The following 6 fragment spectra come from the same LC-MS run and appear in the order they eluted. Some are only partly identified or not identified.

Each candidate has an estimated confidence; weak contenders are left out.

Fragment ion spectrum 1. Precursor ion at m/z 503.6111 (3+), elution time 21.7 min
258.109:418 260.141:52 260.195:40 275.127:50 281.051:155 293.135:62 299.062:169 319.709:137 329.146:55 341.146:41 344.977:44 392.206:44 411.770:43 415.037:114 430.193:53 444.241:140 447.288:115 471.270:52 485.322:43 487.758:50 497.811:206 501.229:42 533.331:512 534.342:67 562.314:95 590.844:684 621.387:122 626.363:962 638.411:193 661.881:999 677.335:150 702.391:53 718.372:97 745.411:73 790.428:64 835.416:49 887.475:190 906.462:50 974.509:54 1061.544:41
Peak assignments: 638.411 -> y5, 319.709 -> y5^2+, 411.770 -> y7^2+ +AL, 447.288 -> y8^2+ +A, 497.811 -> y9^2+ +T, 533.331 -> y10^2+ +A, 590.844 -> y11^2+ +D, 626.363 -> y12^2+ +A, 661.881 -> y13^2+ +A, 258.109 -> b3 +DAA, 329.146 -> b4 +A, 621.387 -> y5-NH3
Candidate sequences:
1) DAAADATAALPPLRR (0.99)
Molecular formula: C64H109N21O21 | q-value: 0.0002 | Source protein: Nucleotidyltransferase family protein (MXAN_1047, Q1DDG5) | Neutral mass: 1507.811 Da | Stretches of unproven order: D1-A2, A9-L10, P11-R15

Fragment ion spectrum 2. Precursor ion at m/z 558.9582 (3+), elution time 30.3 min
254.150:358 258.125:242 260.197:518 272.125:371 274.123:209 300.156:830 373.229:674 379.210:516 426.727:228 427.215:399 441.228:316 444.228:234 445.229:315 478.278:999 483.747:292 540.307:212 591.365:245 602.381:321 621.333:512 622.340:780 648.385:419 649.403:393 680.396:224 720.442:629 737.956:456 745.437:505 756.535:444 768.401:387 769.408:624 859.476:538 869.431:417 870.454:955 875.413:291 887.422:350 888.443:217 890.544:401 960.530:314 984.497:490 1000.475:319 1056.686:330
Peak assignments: 379.210 -> y3 +FGR, 478.278 -> y4 +V, 591.365 -> y5 +I, 648.385 -> y6 +G, 745.437 -> y7 +P, 859.476 -> y9 +GG, 960.530 -> y10 +T, 272.125 -> b3 +AEA, 300.156 -> internal-EAV, 444.228 -> internal-AVC[+57.0215]L
Candidate sequences:
1) AEAVC[+57.0215]LATGGPGIVFGR (0.99)
Molecular formula: C73H119N21O22S | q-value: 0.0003 | Source protein: succinate dehydrogenase (sdhA, Q1D6J1) | Neutral mass: 1673.853 Da | Stretches of unproven order: A1-A3, V4-A7, F15-R17

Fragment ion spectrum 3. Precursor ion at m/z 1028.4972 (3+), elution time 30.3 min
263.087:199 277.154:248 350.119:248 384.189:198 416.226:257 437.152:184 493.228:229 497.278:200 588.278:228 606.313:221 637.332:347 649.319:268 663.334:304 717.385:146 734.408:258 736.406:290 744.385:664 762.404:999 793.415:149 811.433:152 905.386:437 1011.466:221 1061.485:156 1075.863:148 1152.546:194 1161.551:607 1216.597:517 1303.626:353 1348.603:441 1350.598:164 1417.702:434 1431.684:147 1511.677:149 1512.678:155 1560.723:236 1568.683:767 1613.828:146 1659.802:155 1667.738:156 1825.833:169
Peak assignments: 263.087 -> y2 +ED, 350.119 -> y3 +S, 437.152 -> y4 +S, 905.386 -> y9, 1061.485 -> y10 +R, 1348.603 -> y13 +GET, 1511.677 -> y14 +Y, 1568.683 -> y15 +G, 1667.738 -> y16 +V, 1825.833 -> y18 +GT, 1161.551 -> y23^2+, 277.154 -> b2 +YL, 493.228 -> b4 +TD, 606.313 -> b5 +L, 663.334 -> b6 +G, 762.404 -> b7 +V, 1152.546 -> y23-H2O^2+, 744.385 -> b7-H2O, 734.408 -> a7, 384.189 -> internal-PASQ, 1512.678 -> y14 M+1
Candidate sequences:
1) YLTDLGVPASQLGTVGYGETRPVNSASSED (0.99)
Molecular formula: C132H207N35O50 | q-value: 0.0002 | Source protein: OmpA family protein (MXAN_5152, Q1D218) | Neutral mass: 3082.470 Da | Stretches of unproven order: Y1-L2, T3-D4, P8-L12, G13-T14, G18-T20, P22-A26, E29-D30

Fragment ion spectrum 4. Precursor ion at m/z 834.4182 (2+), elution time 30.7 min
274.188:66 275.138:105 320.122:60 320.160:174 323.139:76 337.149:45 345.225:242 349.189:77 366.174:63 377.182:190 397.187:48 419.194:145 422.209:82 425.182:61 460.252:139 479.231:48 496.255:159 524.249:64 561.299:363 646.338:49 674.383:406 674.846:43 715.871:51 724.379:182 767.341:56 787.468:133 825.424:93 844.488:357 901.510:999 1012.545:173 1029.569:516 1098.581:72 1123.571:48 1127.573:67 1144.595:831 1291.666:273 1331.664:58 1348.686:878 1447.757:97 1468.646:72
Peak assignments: 274.188 -> y2 +VR, 345.225 -> y3 +A, 460.252 -> y4 +D, 561.299 -> y5 +T, 674.383 -> y6 +L, 787.468 -> y7 +L, 844.488 -> y8 +G, 901.510 -> y9 +G, 1029.569 -> y10 +Q, 1144.595 -> y11 +D, 1291.666 -> y12 +F, 646.338 -> y12^2+, 1348.686 -> y13 +G, 674.846 -> y13^2+, 1447.757 -> y14 +V, 724.379 -> y14^2+, 320.160 -> b3 +GYV, 377.182 -> b4 +G, 524.249 -> b5 +F, 767.341 -> b7 +DQ, 1012.545 -> y10-NH3, 1127.573 -> y11-NH3, 1331.664 -> y13-NH3, 715.871 -> y14-NH3^2+, 349.189 -> a4, 496.255 -> a5, 825.424 -> parent-H2O^2+, 320.122 -> internal-GFD, 419.194 -> internal-VGFD
Candidate sequences:
1) GYVGFDQGGLLTDAVR (0.90)
Molecular formula: C74H114N20O24 | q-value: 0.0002 | Source protein: ATP-dependent Clp protease, ATP-binding subunit ClpA (clpA, Q1CZL2) | Neutral mass: 1666.822 Da | Stretches of unproven order: G1-Y2, V15-R16

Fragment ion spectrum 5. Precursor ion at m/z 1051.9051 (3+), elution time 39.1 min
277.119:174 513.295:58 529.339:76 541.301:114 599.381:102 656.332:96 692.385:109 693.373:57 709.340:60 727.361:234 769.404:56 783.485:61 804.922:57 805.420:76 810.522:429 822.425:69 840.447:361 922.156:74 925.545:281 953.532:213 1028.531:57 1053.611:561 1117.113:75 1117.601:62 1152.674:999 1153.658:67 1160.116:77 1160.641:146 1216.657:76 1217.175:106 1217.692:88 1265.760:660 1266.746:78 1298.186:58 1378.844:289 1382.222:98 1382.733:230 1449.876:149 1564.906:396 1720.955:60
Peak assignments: 783.485 -> y7, 804.922 -> y15^2+, 1160.116 -> y22^2+, 1216.657 -> y23^2+ +L, 1298.186 -> y24^2+ +Y, 1382.222 -> y26^2+ +PA, 277.119 -> b2 +EF, 1382.733 -> b26^2+, 805.420 -> y15^2+ M+1
Candidate sequences:
1) EFLPAYLSGELKPVPQPSEGMVLAPIIEK as its M+1 isotope (0.80)
Neutral mass: 3152.693 Da (M+1 peak)

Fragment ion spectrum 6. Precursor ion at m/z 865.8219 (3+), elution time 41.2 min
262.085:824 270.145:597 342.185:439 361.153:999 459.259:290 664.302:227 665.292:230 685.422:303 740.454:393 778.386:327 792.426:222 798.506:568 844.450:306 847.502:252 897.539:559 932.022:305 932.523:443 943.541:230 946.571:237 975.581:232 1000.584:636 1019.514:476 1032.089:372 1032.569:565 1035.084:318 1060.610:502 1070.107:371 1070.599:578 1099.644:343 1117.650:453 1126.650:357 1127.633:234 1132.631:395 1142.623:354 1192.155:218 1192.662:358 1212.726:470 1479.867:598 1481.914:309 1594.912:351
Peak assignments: 943.541 -> y8, 1000.584 -> y9 +G, 1099.644 -> y10 +V, 1212.726 -> y11 +L, 1479.867 -> y14 +PAV, 740.454 -> y14^2+, 1594.912 -> y15 +D, 847.502 -> y16^2+ +V, 946.571 -> y18^2+ +VV, 1032.089 -> y20^2+ +NG, 1060.610 -> y21^2+ +G, 262.085 -> b2 +TC[+57.0215], 361.153 -> b3 +V
Candidate sequences:
1) TC[+57.0215]VIGNGVVVDPAVLVGEIDALKVR as its M+2 isotope (0.98)
Molecular formula: C114H197N31O35S | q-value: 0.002 | Source protein: Adenylosuccinate synthetase (purA, Q1D936) | Neutral mass: 2594.444 Da (M+2 peak) | Stretches of unproven order: T1-C2, N6-G7, P12-V14, E18-R25

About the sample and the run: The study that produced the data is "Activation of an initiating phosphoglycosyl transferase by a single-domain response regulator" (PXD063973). Sample species: Myxococcus xanthus DK 1622. The study asks how the phosphorylated single-domain response regulator EpsW activates exopolysaccharide biosynthesis in Myxococcus xanthus. It compares whole-cell proteomes of an epsW deletion mutant and wild type, and uses MiniTurbo proximity labelling (mTurbo-EpsW versus an sfGFP-mTurbo control) in wild type, difE and difD difG mutant backgrounds to find EpsW interaction partners. Sample conditions: strain: DK1622 background; material: cells. Protease used: trypsin. The measurements used Orbitrap Exploris 480 as the mass spectrometer and HCD for fragmentation.